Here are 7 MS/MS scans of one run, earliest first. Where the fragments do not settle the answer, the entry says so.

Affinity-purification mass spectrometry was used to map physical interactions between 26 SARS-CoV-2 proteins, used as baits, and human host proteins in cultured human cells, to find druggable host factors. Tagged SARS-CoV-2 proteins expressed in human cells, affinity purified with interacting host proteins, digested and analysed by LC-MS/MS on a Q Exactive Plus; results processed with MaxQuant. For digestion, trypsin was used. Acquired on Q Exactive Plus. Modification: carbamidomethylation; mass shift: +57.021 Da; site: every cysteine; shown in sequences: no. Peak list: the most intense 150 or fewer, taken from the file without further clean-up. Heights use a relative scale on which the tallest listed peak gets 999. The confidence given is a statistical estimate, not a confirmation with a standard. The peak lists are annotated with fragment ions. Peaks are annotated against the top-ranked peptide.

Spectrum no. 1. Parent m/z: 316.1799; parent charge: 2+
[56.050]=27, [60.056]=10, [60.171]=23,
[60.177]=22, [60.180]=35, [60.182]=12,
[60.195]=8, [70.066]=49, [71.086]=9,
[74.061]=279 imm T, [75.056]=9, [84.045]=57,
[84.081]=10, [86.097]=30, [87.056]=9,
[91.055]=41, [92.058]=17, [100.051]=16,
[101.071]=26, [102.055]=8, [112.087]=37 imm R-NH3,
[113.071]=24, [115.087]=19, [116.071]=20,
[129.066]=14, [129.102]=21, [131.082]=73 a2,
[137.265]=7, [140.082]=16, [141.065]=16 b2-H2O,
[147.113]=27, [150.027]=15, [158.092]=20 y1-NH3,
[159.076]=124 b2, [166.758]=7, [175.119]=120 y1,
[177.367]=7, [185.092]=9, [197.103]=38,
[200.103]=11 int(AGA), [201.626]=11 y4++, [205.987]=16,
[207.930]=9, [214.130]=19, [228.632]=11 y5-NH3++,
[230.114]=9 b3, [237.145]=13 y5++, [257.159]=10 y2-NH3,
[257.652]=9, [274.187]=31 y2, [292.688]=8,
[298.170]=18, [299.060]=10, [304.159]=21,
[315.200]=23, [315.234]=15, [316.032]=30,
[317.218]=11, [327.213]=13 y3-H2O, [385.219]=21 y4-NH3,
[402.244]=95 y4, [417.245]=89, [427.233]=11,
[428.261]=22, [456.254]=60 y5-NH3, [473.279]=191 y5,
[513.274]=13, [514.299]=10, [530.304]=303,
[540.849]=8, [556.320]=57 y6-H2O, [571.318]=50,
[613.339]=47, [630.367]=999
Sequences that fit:
1. GTAGAVR, 0.30
2. TGAGGLR, 0.20
Another sequence also explains some of the peaks.

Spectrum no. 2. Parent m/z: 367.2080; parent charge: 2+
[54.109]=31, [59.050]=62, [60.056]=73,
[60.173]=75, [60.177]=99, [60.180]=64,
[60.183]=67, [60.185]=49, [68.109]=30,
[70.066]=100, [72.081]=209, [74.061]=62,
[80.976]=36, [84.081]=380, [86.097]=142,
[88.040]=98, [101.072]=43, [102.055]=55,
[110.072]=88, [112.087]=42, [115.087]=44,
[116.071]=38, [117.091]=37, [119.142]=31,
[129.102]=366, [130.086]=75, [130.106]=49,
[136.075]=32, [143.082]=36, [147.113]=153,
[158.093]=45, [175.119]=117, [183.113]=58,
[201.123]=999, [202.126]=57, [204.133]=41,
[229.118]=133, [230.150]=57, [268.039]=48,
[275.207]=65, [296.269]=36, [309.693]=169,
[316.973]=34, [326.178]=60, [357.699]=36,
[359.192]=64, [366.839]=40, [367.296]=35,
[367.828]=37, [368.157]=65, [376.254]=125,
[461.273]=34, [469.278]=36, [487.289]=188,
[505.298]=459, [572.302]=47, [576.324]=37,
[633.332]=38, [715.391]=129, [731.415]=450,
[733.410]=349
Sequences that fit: unknown

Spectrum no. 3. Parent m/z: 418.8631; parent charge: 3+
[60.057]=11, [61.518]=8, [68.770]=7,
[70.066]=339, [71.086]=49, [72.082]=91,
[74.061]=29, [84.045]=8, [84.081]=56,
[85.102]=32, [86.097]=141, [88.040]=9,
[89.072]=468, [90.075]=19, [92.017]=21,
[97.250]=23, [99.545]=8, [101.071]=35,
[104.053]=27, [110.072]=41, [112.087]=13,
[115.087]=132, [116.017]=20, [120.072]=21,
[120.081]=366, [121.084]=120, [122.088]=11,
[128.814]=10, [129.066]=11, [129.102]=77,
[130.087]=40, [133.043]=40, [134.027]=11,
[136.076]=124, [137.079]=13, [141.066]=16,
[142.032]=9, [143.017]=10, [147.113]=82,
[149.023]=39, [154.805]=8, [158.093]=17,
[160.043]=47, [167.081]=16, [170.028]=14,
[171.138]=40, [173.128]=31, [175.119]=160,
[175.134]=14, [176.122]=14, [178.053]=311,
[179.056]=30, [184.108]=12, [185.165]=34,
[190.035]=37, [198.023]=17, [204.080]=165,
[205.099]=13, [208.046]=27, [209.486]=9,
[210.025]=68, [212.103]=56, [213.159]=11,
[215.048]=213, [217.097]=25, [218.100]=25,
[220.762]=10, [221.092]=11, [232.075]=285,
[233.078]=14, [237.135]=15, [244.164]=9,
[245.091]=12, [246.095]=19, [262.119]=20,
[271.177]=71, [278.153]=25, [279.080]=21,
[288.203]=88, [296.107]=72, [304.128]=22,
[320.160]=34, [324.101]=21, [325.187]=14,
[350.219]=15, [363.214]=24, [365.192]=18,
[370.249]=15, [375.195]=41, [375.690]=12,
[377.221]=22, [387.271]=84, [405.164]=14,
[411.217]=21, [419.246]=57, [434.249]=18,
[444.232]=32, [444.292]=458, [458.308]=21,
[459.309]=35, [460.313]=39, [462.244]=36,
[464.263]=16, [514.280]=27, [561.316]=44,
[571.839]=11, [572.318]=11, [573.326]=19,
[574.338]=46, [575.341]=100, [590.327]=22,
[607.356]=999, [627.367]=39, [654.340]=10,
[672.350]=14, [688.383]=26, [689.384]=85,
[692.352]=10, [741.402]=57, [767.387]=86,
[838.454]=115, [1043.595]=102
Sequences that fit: unknown
Some peaks fit a peptide that may have been co-isolated: NPLVHMK (2+, m/z 419.73): 147.113 (y1), 212.103 (b2), 278.153 (y2), 325.187 (b3), 514.280 (y4), 561.316 (b5), 627.367 (y5), 692.352 (b6)

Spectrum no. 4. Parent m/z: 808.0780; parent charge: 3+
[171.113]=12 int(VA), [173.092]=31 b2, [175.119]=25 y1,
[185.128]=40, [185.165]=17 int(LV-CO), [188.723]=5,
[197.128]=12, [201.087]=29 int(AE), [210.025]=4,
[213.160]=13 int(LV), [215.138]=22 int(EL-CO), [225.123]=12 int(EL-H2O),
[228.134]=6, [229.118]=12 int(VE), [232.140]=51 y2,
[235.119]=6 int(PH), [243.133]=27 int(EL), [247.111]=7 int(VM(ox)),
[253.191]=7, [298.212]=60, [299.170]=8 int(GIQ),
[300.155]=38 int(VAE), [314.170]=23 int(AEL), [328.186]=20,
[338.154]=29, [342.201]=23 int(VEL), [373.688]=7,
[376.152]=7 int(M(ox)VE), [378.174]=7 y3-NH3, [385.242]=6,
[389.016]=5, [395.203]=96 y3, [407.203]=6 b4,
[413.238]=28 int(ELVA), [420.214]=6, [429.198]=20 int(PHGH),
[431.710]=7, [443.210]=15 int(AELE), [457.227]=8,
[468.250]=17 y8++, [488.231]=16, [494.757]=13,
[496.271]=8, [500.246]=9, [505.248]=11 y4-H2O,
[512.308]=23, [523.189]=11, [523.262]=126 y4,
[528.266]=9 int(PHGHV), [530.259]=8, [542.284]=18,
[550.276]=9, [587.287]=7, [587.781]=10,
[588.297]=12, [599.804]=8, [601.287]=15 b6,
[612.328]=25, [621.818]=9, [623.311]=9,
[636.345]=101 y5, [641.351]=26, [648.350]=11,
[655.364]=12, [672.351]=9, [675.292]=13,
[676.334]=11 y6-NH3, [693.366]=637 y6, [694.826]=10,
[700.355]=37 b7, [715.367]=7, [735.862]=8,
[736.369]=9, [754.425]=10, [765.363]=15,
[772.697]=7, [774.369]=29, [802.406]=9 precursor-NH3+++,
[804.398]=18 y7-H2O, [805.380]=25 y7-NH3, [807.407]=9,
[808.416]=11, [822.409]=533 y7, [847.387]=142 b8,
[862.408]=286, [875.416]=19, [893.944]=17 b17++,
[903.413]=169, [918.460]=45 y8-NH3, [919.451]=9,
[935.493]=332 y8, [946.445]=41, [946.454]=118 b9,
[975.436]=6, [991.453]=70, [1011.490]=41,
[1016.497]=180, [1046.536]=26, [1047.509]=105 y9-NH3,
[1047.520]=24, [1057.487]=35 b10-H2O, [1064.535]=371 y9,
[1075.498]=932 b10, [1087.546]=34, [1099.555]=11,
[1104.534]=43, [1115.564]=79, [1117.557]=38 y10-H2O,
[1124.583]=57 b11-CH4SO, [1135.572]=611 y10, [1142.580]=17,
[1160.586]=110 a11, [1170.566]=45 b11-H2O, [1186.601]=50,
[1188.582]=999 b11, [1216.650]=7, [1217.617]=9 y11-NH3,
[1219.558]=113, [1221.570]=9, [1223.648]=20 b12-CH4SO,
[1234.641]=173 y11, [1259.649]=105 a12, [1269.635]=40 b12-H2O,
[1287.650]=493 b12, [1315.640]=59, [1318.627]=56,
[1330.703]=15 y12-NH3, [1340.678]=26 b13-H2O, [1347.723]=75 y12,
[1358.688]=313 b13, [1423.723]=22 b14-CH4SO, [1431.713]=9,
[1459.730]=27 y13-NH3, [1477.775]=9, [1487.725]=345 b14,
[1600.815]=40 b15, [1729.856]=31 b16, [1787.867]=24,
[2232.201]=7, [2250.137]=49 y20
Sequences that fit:
1. TAPHGHVM(ox)VELVAELEGIQYGR, 0.99
Chemical formula: C106H168N30O33S

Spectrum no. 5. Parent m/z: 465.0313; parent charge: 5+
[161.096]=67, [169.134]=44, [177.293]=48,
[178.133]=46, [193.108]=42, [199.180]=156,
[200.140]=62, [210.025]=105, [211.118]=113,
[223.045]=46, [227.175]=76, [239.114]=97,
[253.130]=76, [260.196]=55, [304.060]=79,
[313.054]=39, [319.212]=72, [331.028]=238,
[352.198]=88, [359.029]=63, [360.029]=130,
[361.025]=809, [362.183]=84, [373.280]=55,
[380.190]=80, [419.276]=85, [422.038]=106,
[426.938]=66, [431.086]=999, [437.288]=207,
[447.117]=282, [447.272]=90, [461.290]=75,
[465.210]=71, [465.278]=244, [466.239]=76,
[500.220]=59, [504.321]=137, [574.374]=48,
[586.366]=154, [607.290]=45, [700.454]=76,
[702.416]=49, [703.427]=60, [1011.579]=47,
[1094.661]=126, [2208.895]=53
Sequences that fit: none found

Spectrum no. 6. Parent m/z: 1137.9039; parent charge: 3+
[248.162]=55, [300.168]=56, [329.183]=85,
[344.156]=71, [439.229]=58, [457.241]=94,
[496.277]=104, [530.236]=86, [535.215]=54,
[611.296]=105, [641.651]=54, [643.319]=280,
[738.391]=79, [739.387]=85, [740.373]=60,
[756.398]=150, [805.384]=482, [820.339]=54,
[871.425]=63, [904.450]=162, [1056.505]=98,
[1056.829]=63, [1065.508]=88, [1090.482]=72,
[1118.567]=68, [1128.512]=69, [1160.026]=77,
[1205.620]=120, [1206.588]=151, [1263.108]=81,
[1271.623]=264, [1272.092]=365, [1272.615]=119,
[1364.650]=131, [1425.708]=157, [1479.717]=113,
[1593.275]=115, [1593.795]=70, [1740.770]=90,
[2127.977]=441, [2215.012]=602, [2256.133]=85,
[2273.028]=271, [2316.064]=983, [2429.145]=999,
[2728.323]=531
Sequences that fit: no confident match

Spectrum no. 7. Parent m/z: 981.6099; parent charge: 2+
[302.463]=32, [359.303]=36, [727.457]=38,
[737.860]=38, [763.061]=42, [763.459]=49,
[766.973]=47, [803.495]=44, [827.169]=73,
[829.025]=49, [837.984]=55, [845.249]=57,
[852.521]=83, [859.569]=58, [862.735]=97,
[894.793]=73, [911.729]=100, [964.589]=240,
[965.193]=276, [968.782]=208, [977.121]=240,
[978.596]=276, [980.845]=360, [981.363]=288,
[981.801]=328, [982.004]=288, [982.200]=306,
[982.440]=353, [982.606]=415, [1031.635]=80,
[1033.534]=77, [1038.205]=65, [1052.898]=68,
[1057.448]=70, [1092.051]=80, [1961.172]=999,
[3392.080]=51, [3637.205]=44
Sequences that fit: unassigned